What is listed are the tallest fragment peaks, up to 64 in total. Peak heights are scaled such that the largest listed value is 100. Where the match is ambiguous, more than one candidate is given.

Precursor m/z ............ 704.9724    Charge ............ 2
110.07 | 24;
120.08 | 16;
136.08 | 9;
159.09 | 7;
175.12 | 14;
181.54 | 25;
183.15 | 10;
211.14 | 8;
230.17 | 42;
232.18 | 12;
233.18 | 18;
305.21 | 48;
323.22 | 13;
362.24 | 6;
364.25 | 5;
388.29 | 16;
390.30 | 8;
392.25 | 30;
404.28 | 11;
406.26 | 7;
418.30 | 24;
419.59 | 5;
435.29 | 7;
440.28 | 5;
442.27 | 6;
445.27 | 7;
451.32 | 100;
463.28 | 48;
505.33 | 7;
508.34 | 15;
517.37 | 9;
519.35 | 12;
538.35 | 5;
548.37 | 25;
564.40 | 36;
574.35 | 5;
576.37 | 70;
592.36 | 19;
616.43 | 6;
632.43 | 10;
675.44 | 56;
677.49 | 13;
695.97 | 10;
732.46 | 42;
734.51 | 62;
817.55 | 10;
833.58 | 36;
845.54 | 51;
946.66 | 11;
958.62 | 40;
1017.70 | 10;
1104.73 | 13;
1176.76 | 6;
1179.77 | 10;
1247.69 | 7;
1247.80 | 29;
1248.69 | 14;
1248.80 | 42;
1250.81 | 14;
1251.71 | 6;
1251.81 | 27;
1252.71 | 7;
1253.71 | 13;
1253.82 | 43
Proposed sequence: [+304.2071]-SAIVGLIK[+304.2071], probability 99%
Formula: C53[13C]14H119N11[15N]4O16; Precursor mass error: -0.6 ppm; Share of listed intensity explained: 54%; Cleavages seen: 7 of 7; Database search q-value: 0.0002; Protein: Ubiquitin-conjugating enzyme E2 variant 3 (Uevld, Q3U1V6); Location: 122-129; Protein's organism: Mus musculus; Measured neutral mass: 1407.930 Da; Order taken from the database: none
Peak annotations:
| m/z | ion |
|---|---|
| 305.21 | whole tag |
| 364.25 | a1 |
| 392.25 | b1 |
| 435.29 | a2 |
| 445.27 | b2-H2O |
| 451.32 | y1 |
| 463.28 | b2 |
| 548.37 | a3 |
| 564.40 | y2 |
| 576.37 | b3 |
| 675.44 | b4 |
| 677.49 | y3 |
| 695.97 | p-H2O^2 |
| 732.46 | b5 |
| 734.51 | y4 |
| 817.55 | a6 |
| 833.58 | y5 |
| 845.54 | b6 |
| 946.66 | y6 |
| 958.62 | b7 |
| 1017.70 | y7 |

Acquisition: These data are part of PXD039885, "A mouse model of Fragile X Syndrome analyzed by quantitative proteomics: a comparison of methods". Derived from Mus musculus. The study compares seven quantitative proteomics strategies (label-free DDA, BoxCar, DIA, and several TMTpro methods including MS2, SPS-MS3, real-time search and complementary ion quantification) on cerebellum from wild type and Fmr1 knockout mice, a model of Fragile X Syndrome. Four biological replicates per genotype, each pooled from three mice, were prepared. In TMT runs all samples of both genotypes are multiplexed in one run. Conditions of this sample: material: cerebellum; tmt mix: wild type and Fmr1 knockout. The digesting enzyme was trypsin. Acquired on Orbitrap Eclipse with HCD.